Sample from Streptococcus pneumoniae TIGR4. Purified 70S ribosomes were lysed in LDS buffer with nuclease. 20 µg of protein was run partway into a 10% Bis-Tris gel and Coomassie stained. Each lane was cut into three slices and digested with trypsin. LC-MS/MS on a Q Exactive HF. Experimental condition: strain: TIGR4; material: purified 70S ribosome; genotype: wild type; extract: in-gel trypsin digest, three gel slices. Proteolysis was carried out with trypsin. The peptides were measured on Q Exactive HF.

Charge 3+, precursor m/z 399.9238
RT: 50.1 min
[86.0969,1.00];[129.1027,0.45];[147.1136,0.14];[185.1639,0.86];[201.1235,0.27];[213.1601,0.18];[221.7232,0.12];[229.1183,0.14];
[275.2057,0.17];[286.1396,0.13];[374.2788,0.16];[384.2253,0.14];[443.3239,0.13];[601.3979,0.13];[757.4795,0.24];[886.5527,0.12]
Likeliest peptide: VIVEGVNIVKK
Conf.: secure, 99%
Alternatives: none
Mass error: +0.3 ppm
Backbone bonds with an ion: 7 of 10
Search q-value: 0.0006
Measured neutral mass: 1196.750 Da
Explained peaks:
Imm-L/I 86.10
y1-H2O 129.10
y1 147.11
a2 185.16
internal VE-CO 201.12
b2 213.16
internal VE 229.12
y2 275.21
internal VEG 286.14
y3 374.28
internal GVNI 384.23
y5 601.40
y7 757.48
y8 886.55